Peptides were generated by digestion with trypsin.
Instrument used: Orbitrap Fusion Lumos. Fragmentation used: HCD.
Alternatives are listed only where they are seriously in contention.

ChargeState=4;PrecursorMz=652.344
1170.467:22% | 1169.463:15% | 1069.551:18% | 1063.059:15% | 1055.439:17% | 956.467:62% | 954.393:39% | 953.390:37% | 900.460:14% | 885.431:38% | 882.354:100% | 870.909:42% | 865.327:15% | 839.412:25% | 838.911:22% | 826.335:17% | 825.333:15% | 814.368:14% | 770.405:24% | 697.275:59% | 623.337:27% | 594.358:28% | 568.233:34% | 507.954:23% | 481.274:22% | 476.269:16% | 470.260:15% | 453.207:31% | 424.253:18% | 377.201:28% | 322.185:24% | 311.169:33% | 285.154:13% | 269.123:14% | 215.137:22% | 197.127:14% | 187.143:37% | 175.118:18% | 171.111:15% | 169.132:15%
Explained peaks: 377.20 = y3 +TEK, 476.27 = y4 +V, 623.34 = y5 +F, 770.41 = y6 +F, 885.43 = y7 +D, 956.47 = y8 +A, 1069.55 = y9 +I, 171.11 = a2, 269.12 = int PGN, 285.15 = int GNI
Candidate peptides:
1. TPGNIAAIRPM[Oxidation]KDGVIADFFVTEK [0.90]
PTMs: oxidation on M11
Intensity explained: 24%
Backbone bonds with an ion: 7 of 23
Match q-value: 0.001
Precursor neutral mass: 2605.347 Da
Stretches of unproven order: T1-V15, T22-K24